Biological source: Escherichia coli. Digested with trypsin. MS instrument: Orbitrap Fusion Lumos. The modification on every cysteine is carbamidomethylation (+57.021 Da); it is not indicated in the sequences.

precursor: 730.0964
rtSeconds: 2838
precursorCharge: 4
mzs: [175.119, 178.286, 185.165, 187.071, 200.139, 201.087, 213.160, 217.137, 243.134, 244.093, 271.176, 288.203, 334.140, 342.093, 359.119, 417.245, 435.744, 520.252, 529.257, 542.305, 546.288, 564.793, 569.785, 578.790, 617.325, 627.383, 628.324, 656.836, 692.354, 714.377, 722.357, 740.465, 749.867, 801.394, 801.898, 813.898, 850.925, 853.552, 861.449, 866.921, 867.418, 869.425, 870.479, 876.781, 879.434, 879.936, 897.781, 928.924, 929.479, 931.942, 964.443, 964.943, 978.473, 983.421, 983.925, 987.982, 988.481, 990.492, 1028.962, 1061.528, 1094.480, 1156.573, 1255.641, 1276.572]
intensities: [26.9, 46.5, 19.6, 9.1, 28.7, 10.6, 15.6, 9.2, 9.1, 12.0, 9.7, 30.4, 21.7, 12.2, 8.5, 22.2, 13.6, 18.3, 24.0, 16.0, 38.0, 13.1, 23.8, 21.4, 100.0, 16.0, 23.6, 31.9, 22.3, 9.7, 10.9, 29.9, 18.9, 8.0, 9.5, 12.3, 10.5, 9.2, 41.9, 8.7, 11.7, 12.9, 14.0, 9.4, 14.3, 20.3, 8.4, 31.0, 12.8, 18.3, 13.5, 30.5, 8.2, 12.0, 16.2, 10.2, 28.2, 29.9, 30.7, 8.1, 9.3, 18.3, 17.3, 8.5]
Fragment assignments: 175.12 [y1+], 187.07 [internal-AD], 201.09 [internal-AE], 243.13 [internal-EL], 244.09 [internal-DQ], 271.18 [y2-NH3+], 288.20 [y2+], 359.12 [internal-DQD], 417.25 [y3+], 520.25 [b9-H2O++], 529.26 [b9++], 546.29 [y4+], 569.79 [b10-H2O++], 578.79 [b10++], 617.33 [y5+], 628.32 [b11++], 656.84 [b12++], 692.35 [b13++], 722.36 [b6+], 749.87 [b14++], 813.90 [b15++], 861.45 [y7+], 869.43 [b7+], 928.92 [b17++], 964.44 [b18++], 964.94 [b18++ isotope], 990.49 [y8+], 1028.96 [b19++], 1061.53 [y9+], 1094.48 [b20++], 1156.57 [b10+], 1255.64 [b11+]
Proposed sequence: ALDREHFTSVVGADQDDAEMLAEELR (near certain, 99%)
Elemental formula: C122H193N35O46S; Mass error: +0.2 ppm; Bond coverage: 18 of 25; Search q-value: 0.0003; Source protein: Catabolite repressor/activator (cra, P0ACP3); Residues: 150-175; Organism: Escherichia coli; Neutral mass: 2916.356 Da; Order not fixed by the main ion series: A1-H6, T8-S9